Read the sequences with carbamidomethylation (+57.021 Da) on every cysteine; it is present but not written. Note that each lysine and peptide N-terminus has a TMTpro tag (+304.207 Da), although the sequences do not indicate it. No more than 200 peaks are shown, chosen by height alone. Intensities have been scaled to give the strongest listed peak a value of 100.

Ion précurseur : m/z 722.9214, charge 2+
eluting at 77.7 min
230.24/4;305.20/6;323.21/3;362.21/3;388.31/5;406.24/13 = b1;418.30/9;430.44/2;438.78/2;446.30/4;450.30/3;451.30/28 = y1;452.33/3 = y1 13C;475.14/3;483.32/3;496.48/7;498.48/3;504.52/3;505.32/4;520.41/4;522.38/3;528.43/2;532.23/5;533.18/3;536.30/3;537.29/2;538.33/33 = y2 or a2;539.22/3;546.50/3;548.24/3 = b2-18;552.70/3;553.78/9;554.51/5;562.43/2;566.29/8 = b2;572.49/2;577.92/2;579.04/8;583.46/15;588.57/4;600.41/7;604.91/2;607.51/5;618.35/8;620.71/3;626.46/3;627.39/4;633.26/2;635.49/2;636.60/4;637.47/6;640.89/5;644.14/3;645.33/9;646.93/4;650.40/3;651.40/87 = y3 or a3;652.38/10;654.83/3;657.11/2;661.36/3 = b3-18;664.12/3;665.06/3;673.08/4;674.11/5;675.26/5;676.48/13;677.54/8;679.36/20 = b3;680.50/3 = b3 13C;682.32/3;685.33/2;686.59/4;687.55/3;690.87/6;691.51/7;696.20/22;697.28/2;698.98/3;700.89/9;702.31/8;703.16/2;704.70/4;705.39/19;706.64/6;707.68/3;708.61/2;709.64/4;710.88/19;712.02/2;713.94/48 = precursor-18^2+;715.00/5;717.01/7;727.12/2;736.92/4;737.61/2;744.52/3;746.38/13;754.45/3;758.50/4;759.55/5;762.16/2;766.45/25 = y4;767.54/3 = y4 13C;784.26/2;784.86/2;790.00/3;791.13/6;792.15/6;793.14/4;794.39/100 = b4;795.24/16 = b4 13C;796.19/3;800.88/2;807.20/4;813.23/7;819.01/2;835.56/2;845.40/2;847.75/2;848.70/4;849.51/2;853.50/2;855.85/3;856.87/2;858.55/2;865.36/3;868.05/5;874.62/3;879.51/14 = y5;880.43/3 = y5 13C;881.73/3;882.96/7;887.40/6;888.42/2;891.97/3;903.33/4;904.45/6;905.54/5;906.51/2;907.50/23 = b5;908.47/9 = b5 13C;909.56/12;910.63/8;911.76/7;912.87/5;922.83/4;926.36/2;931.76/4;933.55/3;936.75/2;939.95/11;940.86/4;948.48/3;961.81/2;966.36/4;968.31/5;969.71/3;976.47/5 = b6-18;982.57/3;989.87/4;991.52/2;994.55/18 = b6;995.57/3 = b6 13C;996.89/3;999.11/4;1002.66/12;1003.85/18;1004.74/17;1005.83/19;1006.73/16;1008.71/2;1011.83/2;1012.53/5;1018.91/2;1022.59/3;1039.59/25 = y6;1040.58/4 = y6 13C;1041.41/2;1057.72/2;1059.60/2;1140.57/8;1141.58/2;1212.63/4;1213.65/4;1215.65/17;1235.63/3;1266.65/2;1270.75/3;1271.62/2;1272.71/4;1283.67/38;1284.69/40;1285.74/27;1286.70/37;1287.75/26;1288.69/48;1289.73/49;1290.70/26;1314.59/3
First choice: TCLDLSK
Probability correct: 99%
Modifications: only the fixed ones; Molecular formula: C50[13C]14H111N11[15N]4O19S; Precursor mass error: +2.1 ppm; Explained intensity: 31%; Species: Rattus norvegicus; Measured neutral mass: 1443.828 Da

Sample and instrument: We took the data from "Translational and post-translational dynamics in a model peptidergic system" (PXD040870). The material is from Rattus norvegicus. Proteome and phosphoproteome of rat supraoptic nucleus (neuronal cell bodies) and neurointermediate lobe (axonal terminals) were compared between control rats and rats water-deprived for 48 hours. Samples were TMTpro 16-plex labelled, pooled and fractionated by high pH reversed-phase chromatography before LC-MS/MS. Sample conditions: strain: Sprague Dawley; material: supraoptic nucleus (neuronal cell bodies); group: treatments mixed within TMT plex: control and 48 h water deprivation; fraction: 13. Digestion of the proteins employed trypsin. The measurements used Orbitrap Fusion Lumos as the mass spectrometer and CID for fragmentation. MS2 resolution: low (0.5 m/z tolerance).